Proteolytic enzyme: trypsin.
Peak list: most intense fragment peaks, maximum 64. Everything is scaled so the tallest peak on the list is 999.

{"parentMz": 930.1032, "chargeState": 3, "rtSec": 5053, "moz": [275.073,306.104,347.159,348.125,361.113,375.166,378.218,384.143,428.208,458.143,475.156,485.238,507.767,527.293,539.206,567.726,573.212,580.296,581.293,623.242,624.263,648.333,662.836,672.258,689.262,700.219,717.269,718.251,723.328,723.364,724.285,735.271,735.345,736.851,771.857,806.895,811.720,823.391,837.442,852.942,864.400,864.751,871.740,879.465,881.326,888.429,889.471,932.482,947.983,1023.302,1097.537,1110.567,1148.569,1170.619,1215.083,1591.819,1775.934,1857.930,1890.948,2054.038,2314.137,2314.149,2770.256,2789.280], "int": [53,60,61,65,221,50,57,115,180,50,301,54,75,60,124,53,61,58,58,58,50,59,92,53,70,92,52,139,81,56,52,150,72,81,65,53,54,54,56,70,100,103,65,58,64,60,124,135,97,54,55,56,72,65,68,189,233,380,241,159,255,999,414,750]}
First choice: EAC(+57.02)NPYYDALPAVVQEYMDKVNAK
Est. probability: 90%
Other contenders: none
Modified residues: carbamidomethylation on C3
Chemical formula: C123H186N30O40S2
Calculated mass: 2787.2884 Da
Precursor mass error: -0.2 ppm
Intensity explained: 31%
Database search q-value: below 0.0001
Observed mass: 2787.288 Da
Order not fixed by the main ion series: E1-C3, P5-Y6, P11-V13, V14-Q15, E16-K24
Labelled peaks: 361.113 (b3), 375.166 (internal-NPY), 475.156 (b4), 662.836 (y11^2), 717.269 (b6-H2O), 718.251 (b6-NH3), 723.328 (internal-PYYDAL), 735.271 (b6), 852.942 (y15^2), 879.465 (y16-H2O^2), 881.326 (b7-NH3), 1097.537 (y9), 1148.569 (y20-H2O^2), 1591.819 (y14), 1775.934 (y16), 1890.948 (y17), 2054.038 (y18), 2314.137 (y20)